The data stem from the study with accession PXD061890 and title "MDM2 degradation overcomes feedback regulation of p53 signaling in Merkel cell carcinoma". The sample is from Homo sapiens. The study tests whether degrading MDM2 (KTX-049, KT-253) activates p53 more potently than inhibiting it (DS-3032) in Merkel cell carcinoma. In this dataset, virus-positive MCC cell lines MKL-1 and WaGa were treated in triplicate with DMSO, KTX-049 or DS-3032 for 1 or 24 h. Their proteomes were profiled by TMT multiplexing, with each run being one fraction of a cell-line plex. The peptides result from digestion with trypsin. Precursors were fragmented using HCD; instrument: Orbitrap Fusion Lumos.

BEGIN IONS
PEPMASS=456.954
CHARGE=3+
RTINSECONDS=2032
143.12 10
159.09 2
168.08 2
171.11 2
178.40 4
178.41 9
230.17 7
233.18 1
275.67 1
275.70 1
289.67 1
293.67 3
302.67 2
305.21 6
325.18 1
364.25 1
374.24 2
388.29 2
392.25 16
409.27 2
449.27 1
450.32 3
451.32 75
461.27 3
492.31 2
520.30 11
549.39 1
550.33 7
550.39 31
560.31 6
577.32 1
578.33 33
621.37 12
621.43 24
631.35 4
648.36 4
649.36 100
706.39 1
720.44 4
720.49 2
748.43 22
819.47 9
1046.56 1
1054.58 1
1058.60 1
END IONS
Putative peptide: [TMTpro]-LAC[Carbamidomethyl]GLVK[TMTpro] (prob. 70%); alternatively [TMTpro]-LC[Carbamidomethyl]AGLVK[TMTpro] (prob. 5%); alternatively another sequence or form (prob. 25%)
The peaks leave doubt about the order of one residue pair.
Annotated peaks for the leading candidate: b3 at 649.36 | y1 at 451.32 | y2 at 550.39 | a3 at 621.37 | internal GL-CO at 143.12 | b5 at 819.47 | intact tag at 305.21 | b3-H2O at 631.35 | y4 at 720.49 | internal GL at 171.11 | y2 2+ at 275.70 | b4 at 706.39